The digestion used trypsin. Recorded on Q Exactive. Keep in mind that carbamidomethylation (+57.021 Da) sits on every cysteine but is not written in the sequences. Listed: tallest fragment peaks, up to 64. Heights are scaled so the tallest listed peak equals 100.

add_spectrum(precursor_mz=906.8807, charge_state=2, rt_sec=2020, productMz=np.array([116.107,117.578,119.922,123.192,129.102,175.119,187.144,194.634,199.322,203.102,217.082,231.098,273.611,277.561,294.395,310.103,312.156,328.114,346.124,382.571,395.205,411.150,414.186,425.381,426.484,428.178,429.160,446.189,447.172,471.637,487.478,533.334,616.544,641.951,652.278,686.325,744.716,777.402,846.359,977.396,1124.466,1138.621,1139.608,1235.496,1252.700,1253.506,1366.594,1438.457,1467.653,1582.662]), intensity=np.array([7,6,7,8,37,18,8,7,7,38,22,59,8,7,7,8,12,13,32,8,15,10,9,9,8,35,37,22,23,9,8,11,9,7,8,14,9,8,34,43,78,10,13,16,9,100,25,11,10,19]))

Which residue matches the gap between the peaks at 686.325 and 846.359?
Difference 160.034, in line with cysteine (C) with carbamidomethylation (residue mass 160.031).

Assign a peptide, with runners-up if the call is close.
TEDTIEFMCQYGYR [99%]

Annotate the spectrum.
y9 1253.506
y8 1124.466
b2 231.098
y7 977.396
a2 203.102
b4-H2O 429.160
y6 846.359
b3 346.124
y10 1366.594
b4 447.172
DT internal 217.082
y12 1582.662
y1 175.119
y9-H2O 1235.496
y3 395.205
y5 686.325
b3-H2O 328.114
y11 1467.653

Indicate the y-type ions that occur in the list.
y1, y3, y5, y6, y7, y8, y9, y10, y11 and y12.

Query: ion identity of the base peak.
m/z 1253.506 is identified as y9, representing the last 9 residues (EFMCQYGYR), charge 1+.

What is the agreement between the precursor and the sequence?
The theoretical value, m/z 906.8820, yields a relative error of -1.4 ppm.

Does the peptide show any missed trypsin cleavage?
The peptide contains none.